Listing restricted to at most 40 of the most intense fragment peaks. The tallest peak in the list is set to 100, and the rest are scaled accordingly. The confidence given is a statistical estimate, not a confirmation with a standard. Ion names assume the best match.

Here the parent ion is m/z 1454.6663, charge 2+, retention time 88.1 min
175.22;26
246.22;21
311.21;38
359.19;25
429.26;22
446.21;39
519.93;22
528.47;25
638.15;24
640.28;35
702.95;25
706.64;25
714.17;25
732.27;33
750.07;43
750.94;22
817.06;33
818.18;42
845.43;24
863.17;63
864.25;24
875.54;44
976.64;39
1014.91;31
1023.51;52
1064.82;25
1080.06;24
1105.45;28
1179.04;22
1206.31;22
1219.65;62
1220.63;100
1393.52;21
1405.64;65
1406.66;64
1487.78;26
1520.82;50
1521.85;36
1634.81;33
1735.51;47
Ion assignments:
mz,ion
175.22,y1
246.22,y2
359.19,y3
429.26,y4-NH3
446.21,y4
519.93,b5
732.27,b7-H2O
750.07,b7
750.94,b7+i
818.18,y8 or y16²⁺
845.43,b8-H2O
863.17,b8
864.25,b8+i
875.54,y9
976.64,y10
1023.51,y20²⁺
1080.06,y21²⁺
1105.45,y11
1220.63,y12
1406.66,y14
1634.81,y16
1735.51,y17
Match: SDSDDDDLPNVTLDSVN[+0.9840]ETGSTALSIAR, 90%
Chemical formula: C117H190N32O54
Theoretical neutral mass: 2907.3105 Da
Error: +2.6 ppm
Explained intensity: 59%
Bond coverage: 14 of 27
Protein's organism: Mus musculus

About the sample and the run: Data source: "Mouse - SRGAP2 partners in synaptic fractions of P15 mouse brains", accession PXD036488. The analysed material came from Mus musculus. Recorded for this sample: strain: Swiss; material: brain synaptic membrane fraction; time: postnatal day 15; extract: co-immunoprecipitation, on-bead tryptic digest. The digestion used trypsin. Fragmentation: HCD; instrument: Orbitrap Fusion. The fragment scans are low resolution (about ±0.5 m/z).